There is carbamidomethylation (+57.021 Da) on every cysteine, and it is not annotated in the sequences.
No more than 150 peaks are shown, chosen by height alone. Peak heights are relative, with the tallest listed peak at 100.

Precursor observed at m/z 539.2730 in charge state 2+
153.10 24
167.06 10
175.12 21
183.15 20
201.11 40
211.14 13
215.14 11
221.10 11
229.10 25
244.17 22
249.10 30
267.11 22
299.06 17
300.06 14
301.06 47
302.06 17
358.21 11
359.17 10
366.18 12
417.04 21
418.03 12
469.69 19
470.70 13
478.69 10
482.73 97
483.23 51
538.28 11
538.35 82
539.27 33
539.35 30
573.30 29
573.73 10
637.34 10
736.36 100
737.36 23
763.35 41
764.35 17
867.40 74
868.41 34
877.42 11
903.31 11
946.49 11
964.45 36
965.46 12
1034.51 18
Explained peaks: 736.36 = y6 | 482.73 = y8 2+ | 867.40 = y7 | 483.23 = y8 2+ M+1 | 201.11 = internal PM-CO | 964.45 = y8 | 868.41 = y7 M+1 | 539.27 = p 2+ | 573.30 = y5 | 229.10 = internal PM | 737.36 = y6 M+1 | 244.17 = y2 | 183.15 = a2 | 211.14 = b2 | 965.46 = y8 M+1 | 358.21 = y3
ID: IPMYSQNPK, secure, 99%
Mods: none
Calculated monoisotopic mass: 1076.5325 Da
Mass error: -0.9 ppm
Source protein: Glutamine synthetase (glnA, O66514)
Position in protein: 345-353
Organism: Aquifex aeolicus
Measured neutral mass: 1076.531 Da

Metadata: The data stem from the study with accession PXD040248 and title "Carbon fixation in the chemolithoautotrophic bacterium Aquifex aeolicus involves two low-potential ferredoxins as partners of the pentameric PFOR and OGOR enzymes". The sample was sourced from Aquifex aeolicus. The sample: strain: VF5; material: cells; medium: SME mineral medium with H2/CO2 and thiosulfate; time: late exponential phase; extract: soluble fraction. Protease: trypsin. Recorded with HCD fragmentation (instrument: Q Exactive).